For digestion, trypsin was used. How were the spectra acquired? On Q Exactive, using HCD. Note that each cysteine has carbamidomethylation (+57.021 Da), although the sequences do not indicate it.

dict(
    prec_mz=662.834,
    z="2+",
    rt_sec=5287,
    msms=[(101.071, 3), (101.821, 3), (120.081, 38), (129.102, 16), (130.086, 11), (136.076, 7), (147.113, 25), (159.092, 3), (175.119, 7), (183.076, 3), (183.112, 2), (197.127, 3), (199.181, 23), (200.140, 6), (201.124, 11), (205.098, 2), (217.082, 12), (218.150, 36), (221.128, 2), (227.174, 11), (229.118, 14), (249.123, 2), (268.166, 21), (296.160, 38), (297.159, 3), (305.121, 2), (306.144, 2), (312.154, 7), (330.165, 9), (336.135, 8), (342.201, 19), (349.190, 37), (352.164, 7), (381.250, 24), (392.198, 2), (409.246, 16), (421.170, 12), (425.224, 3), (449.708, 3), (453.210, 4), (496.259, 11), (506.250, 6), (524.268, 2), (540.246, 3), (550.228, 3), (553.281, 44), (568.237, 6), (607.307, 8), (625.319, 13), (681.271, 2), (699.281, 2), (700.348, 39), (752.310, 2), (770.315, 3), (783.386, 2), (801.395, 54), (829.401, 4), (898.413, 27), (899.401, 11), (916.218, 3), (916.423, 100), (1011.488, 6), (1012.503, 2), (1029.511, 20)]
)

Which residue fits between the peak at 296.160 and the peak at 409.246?
The distance between the peaks is 113.086, which fits the residue mass of leucine or isoleucine (L/I), 113.084.

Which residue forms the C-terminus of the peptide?
Lysine, written K.

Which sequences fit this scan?
[Gln->pyro-Glu]-QALLDTFGFMAK
Probability correct: 99%

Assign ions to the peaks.
147.113 y1 +K, 218.150 y2 +A, 349.190 y3 +M, 496.259 y4 +F, 553.281 y5 +G, 700.348 y6 +F, 801.395 y7 +T, 916.423 y8 +D, 1029.511 y9 +L, 183.076 b2 +[Gln->pyro-Glu]-QA, 296.160 b3 +L, 409.246 b4 +L, 524.268 b5 +D, 625.319 b6 +T, 829.401 b8 +FG, 129.102 y1-H2O, 130.086 y1-NH3, 200.140 y2-H2O, 201.124 y2-NH3, 783.386 y7-H2O, 392.198 y7-H2O^2+, 898.413 y8-H2O, 899.401 y8-NH3, 449.708 y8-H2O^2+, 1011.488 y9-H2O, 506.250 y9-H2O^2+, 268.166 a3, 381.250 a4, 199.181 LL-CO internal, 205.098 FG internal, 217.082 DT internal, 221.128 TF-CO internal, 227.174 LL internal, 229.118 LD internal, 249.123 TF internal, 306.144 TFG internal, 312.154 LDT-H2O internal, 330.165 LDT internal, 336.135 GFM internal, 342.201 LLD internal, 352.164 FGF internal, 421.170 DTFG internal, 453.210 TFGF internal, 101.071 imm(Q), 120.081 imm(F)

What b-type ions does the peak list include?
b2, b3, b4, b5, b6 and b8.

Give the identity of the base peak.
The peak at m/z 916.423 comes from y8, that is, the last 8 residues (DTFGFMAK), charge 1+.

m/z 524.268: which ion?
m/z 524.268, ion b5, the first 5 residues (QALLD), charge 1+.

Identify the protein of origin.
Globin domain-containing protein (PSYICH_LOCUS9337, A0A9P0CSF6), residues 131 to 142.